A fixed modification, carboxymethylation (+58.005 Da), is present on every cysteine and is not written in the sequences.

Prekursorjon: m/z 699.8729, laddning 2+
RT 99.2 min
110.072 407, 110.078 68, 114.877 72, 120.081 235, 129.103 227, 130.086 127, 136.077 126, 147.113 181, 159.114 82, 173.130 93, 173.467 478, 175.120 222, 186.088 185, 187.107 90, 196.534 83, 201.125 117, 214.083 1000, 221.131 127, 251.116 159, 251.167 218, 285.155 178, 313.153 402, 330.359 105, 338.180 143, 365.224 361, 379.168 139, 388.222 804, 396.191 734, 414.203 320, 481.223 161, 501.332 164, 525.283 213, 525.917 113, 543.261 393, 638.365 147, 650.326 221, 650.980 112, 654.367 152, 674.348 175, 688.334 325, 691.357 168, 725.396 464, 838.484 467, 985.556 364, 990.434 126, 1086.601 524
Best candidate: [Formyl]-GQVTFLSIHPSGK (prob. 90%)
Mods: formylation on the N-terminus | Chemical formula: C63H99N17O19 | Theoretical neutral mass: 1397.7303 Da | Error: +0.7 ppm | Intensity explained: 68% | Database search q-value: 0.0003 | From protein: p21-activated protein kinase-interacting protein 1 (PAK1IP1, Q9NWT1) | Protein positions: 124-136 | Observed mass: 1397.731 Da | Residues whose order the peaks leave open: G1-Q2, P10-G12
Matched peaks:
110.072 407 [H immonium], 110.078 68 [none], 114.877 72 [none], 120.081 235 [F immonium], 129.103 227 [y1-18], 130.086 127 [y1-17], 136.077 126 [none], 147.113 181 [y1], 159.114 82 [none], 173.130 93 [int(VT-28)], 173.467 478 [none], 175.120 222 [none], 186.088 185 [a2], 187.107 90 [y2-17], 196.534 83 [none], 201.125 117 [int(VT)], 214.083 1000 [b2], 221.131 127 [none], 251.116 159 [none], 251.167 218 [none], 285.155 178 [a3], 313.153 402 [b3], 330.359 105 [none], 338.180 143 [none], 365.224 361 [none], 379.168 139 [none], 388.222 804 [y4], 396.191 734 [b4-18], 414.203 320 [b4], 481.223 161 [none], 501.332 164 [none], 525.283 213 [y5], 525.917 113 [none], 543.261 393 [b5-18], 638.365 147 [y6], 650.326 221 [none], 650.980 112 [none], 654.367 152 [none], 674.348 175 [b6], 688.334 325 [none], 691.357 168 [precursor-17^2], 725.396 464 [y7], 838.484 467 [y8], 985.556 364 [y9], 990.434 126 [none], 1086.601 524 [y10]

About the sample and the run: Sampled organism(s): Homo sapiens. The sample: material: immortalized podocytes, streptavidin pulldown; treatment: BioID bait Rac1; genotype: wild type. Proteolytic enzyme: trypsin. The data come from Orbitrap Fusion.